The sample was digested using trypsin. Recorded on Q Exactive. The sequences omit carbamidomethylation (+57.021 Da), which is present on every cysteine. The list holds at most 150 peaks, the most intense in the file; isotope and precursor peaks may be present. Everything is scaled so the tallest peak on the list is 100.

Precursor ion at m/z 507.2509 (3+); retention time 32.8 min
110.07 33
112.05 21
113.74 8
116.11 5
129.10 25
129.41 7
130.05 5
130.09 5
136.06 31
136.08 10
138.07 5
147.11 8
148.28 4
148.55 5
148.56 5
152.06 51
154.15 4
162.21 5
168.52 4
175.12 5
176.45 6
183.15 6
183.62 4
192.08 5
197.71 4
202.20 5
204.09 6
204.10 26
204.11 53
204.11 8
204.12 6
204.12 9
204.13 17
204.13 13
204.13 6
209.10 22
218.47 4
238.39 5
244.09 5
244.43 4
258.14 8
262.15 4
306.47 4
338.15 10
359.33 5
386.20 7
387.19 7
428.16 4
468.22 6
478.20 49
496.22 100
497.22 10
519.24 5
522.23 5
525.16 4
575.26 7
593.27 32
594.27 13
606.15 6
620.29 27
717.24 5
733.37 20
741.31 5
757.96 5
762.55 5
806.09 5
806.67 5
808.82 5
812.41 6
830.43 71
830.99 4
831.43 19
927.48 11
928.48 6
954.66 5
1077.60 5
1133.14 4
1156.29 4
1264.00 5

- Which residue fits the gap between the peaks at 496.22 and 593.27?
  The residue mass of proline (P) is 97.05, which matches the gap of 97.05.

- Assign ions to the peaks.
  y1 = 147.11, y4 = 519.24, y5 = 620.29, y6 = 733.37, y7 = 830.43, y8 = 927.48, b2 = 209.10, b3 = 338.15, b5 = 496.22, b6 = 593.27, y1-H2O = 129.10, y1-NH3 = 130.09, y2-H2O = 258.14, y3-H2O = 386.20, y3-NH3 = 387.19, y7-H2O = 812.41, b5-H2O = 478.20, b6-H2O = 575.26, a5 = 468.22, internal DQ = 244.09, immonium H = 110.07, b5 iso1 = 497.22, b6 iso1 = 594.27, y7 iso1 = 831.43, y8 iso1 = 928.48

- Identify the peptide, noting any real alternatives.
  AHESAPPPLTDQEK - 99%